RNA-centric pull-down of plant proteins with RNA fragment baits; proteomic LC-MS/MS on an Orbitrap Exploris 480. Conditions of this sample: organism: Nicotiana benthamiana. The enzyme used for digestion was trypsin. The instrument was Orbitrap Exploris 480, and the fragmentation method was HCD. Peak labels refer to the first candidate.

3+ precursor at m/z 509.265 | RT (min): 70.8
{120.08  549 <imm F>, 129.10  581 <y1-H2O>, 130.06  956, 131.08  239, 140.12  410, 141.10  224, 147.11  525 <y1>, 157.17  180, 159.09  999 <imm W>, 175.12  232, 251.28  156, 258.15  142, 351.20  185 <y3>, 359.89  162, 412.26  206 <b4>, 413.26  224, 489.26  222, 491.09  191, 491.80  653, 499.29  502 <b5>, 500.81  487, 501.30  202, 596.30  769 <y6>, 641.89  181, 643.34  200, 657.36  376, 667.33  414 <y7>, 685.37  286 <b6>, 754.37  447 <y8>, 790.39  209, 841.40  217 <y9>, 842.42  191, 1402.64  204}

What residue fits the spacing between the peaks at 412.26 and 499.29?
The gap comes to 87.03. The residue that fits is serine (S), residue mass 87.03.

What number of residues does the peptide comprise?
Residue count: 15.

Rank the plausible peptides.
GRVVSWSSAGTSGFK [firm, 99%]

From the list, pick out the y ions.
y1, y3, y6, y7, y8 and y9.